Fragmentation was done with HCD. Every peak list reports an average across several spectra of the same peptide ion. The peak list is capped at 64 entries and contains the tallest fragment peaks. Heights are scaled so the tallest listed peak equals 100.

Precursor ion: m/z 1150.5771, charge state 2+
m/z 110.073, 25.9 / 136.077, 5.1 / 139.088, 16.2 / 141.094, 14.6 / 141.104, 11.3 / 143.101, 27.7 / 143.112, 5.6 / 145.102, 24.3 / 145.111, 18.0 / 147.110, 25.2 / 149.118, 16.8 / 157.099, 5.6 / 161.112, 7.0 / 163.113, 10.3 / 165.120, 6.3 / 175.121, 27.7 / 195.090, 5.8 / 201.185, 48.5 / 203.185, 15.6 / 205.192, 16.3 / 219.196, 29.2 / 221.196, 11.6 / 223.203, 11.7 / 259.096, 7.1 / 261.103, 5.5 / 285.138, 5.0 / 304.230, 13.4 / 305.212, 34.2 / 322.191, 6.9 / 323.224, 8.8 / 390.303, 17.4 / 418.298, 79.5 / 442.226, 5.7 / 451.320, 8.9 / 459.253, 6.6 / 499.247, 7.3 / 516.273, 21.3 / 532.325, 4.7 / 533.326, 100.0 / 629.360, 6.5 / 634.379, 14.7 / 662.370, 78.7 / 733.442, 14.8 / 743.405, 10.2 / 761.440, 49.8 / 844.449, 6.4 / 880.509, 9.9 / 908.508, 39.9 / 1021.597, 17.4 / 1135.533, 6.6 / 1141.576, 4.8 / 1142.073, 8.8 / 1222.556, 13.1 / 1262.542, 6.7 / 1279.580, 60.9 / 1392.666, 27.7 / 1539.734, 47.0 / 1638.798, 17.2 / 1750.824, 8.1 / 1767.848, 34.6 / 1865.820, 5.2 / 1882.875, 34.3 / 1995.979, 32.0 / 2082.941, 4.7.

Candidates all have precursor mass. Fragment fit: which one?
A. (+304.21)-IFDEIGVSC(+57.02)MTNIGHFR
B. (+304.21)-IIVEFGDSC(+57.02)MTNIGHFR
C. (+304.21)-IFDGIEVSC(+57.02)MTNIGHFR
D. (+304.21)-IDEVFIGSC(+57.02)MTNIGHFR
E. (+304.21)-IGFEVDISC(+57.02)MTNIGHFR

D, (+304.21)-IDEVFIGSC(+57.02)MTNIGHFR.

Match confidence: 99%
Fragment assignments:
ion	m/z
Imm-H	110.07
y1	175.12
internal-GH	195.09
internal-HF	285.14
whole tag	305.21
y2	322.19
a1	390.30
b1	418.30
y3-NH3	442.23
y3	459.25
y4-NH3	499.25
y4	516.27
b2	533.33
y5	629.36
a3	634.38
b3	662.37
a4	733.44
y6	743.41
b4	761.44
y7	844.45
a5	880.51
b5	908.51
b6	1021.60
y9	1135.53
prec-H2O²⁺	1141.58
prec-NH3²⁺	1142.07
y10	1222.56
y11-NH3	1262.54
y11	1279.58
y12	1392.67
y13	1539.73
y14	1638.80
y15-NH3	1750.82
y15	1767.85
y16-NH3	1865.82
y16	1882.88